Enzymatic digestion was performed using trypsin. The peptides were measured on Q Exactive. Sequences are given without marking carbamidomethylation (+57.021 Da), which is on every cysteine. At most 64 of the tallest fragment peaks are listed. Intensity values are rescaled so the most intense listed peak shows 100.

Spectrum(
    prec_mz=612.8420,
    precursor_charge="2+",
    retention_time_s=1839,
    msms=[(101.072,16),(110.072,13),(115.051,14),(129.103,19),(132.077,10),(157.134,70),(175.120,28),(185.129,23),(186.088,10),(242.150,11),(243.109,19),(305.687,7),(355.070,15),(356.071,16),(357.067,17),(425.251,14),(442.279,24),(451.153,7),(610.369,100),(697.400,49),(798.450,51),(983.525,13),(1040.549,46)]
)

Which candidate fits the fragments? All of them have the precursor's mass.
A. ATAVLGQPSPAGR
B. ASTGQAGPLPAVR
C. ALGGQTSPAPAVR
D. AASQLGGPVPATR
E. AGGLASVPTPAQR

C fits best.

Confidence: 99%
Annotated peaks:
101.072: immonium Q
115.051: int. GG
157.134: a2
175.120: y1
185.129: b2
186.088: int. GQ
242.150: b3
243.109: int. GGQ
305.687: y6^2
425.251: y4-NH3
442.279: y4
610.369: y6
697.400: y7
798.450: y8
983.525: y10
1040.549: y11